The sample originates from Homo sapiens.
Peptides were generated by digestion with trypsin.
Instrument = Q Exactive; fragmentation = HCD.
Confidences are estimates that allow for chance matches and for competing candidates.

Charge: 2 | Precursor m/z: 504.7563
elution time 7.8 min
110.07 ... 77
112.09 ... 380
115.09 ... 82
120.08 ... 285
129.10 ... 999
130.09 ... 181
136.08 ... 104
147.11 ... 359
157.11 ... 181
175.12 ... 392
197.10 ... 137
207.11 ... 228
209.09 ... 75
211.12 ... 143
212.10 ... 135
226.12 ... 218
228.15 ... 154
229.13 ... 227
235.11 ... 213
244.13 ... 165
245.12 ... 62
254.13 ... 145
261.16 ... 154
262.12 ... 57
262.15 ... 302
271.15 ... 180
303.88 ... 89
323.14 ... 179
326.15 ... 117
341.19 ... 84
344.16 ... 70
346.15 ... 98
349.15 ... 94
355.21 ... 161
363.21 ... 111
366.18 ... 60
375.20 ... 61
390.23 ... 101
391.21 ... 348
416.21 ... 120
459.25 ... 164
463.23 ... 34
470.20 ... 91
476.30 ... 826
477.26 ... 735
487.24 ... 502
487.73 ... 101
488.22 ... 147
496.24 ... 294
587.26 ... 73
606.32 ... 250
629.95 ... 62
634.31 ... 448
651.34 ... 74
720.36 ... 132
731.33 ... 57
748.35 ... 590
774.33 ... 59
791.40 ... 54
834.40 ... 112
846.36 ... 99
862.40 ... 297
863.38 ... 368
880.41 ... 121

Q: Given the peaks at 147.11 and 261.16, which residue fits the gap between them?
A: Observed difference: 114.05. Matching residue: asparagine (N). Residue mass: 114.04.

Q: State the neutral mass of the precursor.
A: 1007.498 Da, from (m/z − 1.00728) × 2.

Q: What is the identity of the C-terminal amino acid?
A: Lysine (K)

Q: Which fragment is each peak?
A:
Imm-R-NH3 112.09
Imm-F 120.08
y1-H2O 129.10
y1-NH3 130.09
y1 147.11
b4(2+) 244.13
y2 261.16
y3 375.20
b3 416.21
a4 459.25
b4 487.24
parent-NH3(2+) 496.24
a5 606.32
b5 634.31
a6 720.36
b6-NH3 731.33
b6 748.35
a7 834.40
b7 862.40

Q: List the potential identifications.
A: RVC[Carbamidomethyl]AFNNK (firm)

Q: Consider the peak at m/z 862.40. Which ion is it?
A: m/z 862.40 represents b7, namely the first 7 residues (RVCAFNN), charge 1+.

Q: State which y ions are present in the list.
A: y1, y2 and y3.

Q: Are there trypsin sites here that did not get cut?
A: 1 (after R1).

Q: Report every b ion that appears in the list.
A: b3, b4, b5, b6 and b7.